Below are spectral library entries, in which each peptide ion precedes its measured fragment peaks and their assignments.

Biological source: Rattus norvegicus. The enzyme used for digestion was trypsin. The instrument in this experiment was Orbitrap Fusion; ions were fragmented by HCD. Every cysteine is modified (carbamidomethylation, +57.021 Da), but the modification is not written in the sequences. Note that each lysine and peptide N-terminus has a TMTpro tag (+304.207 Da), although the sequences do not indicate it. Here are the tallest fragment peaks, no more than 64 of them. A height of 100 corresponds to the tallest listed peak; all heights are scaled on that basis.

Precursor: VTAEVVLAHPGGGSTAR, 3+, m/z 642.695
155.082 2 PG internal
158.093 2 y1-NH3
173.500 9
175.119 13 y1
181.109 3 AH-CO internal
192.077 2
201.087 1 AE internal
209.104 5 AH internal
230.170 2
235.119 7 HP internal
246.156 2 y2
269.125 2 PGGG internal
274.130 2
279.682 2
302.135 2 TAE internal
305.215 4 intact tag
322.187 2 LAH internal
338.145 2
338.182 13
347.204 2 y3
351.680 8 y8²⁺
353.209 5
356.157 3 PGGGS internal
376.288 4 a1
401.203 1 TAEV internal
402.743 15
404.283 12 b1
411.204 10 y9-H2O²⁺
413.178 2
420.210 2 y9²⁺
421.182 2
452.277 6
487.320 2 b2-H2O
505.331 6 b2
545.269 2
548.279 4 y6
576.368 10 b3
597.315 2
605.300 17 y7
658.327 4
677.418 2 a4
684.342 3 y8-H2O
685.326 6 y8-NH3
702.353 100 y8
704.407 2
705.410 52 b4
776.482 3 a5
804.478 53 b5
839.411 14 y9
903.546 30 b6
910.448 13 y10
947.500 2
948.505 2
1016.629 10 b7
1023.532 6 y11
1024.535 6 y11 M+1
1087.667 6 b8
1088.669 6 b8 M+1
1122.597 4 y12
1129.555 2
1221.669 2 y13
1222.675 2 y13 M+1
1351.708 2
1523.794 2
How sure: 0.99

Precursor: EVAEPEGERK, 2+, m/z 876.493
136.076 2
173.499 7
175.119 2
230.081 8
230.170 4
233.180 3
247.108 1
290.081 3
305.215 4 intact tag
308.073 1
311.106 4
388.288 2
404.123 2
406.263 1 a1
407.138 1
419.258 2
421.150 1
434.257 4 b1
437.115 2
451.320 8 y1
505.331 2 a2
510.294 2 y6²⁺
533.326 2 b2
538.352 5
541.298 1
593.358 2
604.363 2 b3
606.360 1
607.421 2 y2
625.384 14
660.342 3
674.329 2
683.892 1
714.222 1
733.405 5 b4
738.468 3
755.474 5
763.445 6
763.926 5
780.472 100
787.909 1
793.485 4 y4
795.924 2
796.927 3
827.966 1
828.467 8
839.516 7
867.981 3 precursor-NH3²⁺
910.554 4
936.495 2
937.498 3
1002.554 2 y6-NH3
1019.580 6 y6
1219.660 2 y8
1318.727 2 y9
1494.795 1
1495.786 1
1500.812 2
1574.816 1
1590.842 4
1591.840 6
1594.854 3
1595.857 5
1596.855 7
How sure: 0.99

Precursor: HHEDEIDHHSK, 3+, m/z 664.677
173.500 24
175.119 14
225.098 12 HS internal
230.170 19
233.180 8
247.130 5 HH-CO internal
258.098 11
267.109 5 HE internal
275.125 22 HH internal
290.170 5 b2²⁺
305.214 22 intact tag
323.225 7
329.204 20 y3-H2O²⁺
338.209 32 y3²⁺
354.691 9 b3²⁺
388.288 8
406.738 21 y4²⁺
412.204 22 b4²⁺
414.278 24 a1
436.260 7
442.273 48 b1
451.320 40 y1
462.728 8
476.726 27 b5²⁺
493.238 6
515.252 6
537.348 6
538.352 100 y2
551.337 8 a2
576.310 5 y7-H2O²⁺
579.332 13 b2
583.856 10
585.314 6 y7²⁺
585.356 8
590.781 36 b7²⁺
617.346 5
642.828 6 y8²⁺
645.313 11
657.353 5
657.399 5 y3-H2O
659.007 5 precursor-NH3³⁺
659.311 10 b8²⁺
675.410 40 y3
708.376 8 b3
713.841 6
739.288 13
775.879 11 y10²⁺
798.421 6
812.469 10 y4
823.401 23 b4
880.445 5
901.438 5
915.948 5
916.444 7
917.413 6
919.456 8
924.450 7 a5
927.496 6 y5
952.442 15 b5
1065.524 7 b6
1180.553 42 b7
1289.615 6 a8
1317.612 9 b8
1671.743 5
How sure: 0.99

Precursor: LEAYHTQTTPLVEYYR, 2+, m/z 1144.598
138.055 23
158.092 14 y1-NH3
173.500 83
175.119 76 y1
211.144 19 PL internal
230.114 16 TQ internal
230.170 70
232.177 24
232.240 14
233.180 26
244.166 17
248.194 13
299.140 14
305.214 100 intact tag
321.155 21 y2-NH3
323.225 21
348.256 16
388.287 22
390.304 32 a1
392.246 14
418.299 80 b1
434.257 16
439.255 22 PLVE internal
451.320 83
452.250 19
491.278 23
501.246 55 y3
510.277 15
519.344 13 a2
547.341 93 b2
548.373 32
574.305 14
590.382 22 a3
618.378 95 b3
619.337 13
630.288 25 y4
657.344 28
666.349 13 b9-H2O²⁺
692.388 22
745.375 22 y12-H2O²⁺
749.432 32
751.429 15
753.446 30 a4
781.441 75 b4
792.496 13
886.493 13
890.505 32 a5
918.500 32 b5
939.491 68 y7
1040.538 16 y8
1058.545 13
1063.518 20
1080.624 17
1135.588 22 precursor-H2O²⁺
1141.588 38 y9
1147.529 13
1147.601 16 b7
1184.468 13
1269.647 40 y10
1370.693 73 y11
1507.754 36 y12
1670.816 15 y13
1741.857 20 y14
1870.900 14 y15
How sure: 0.99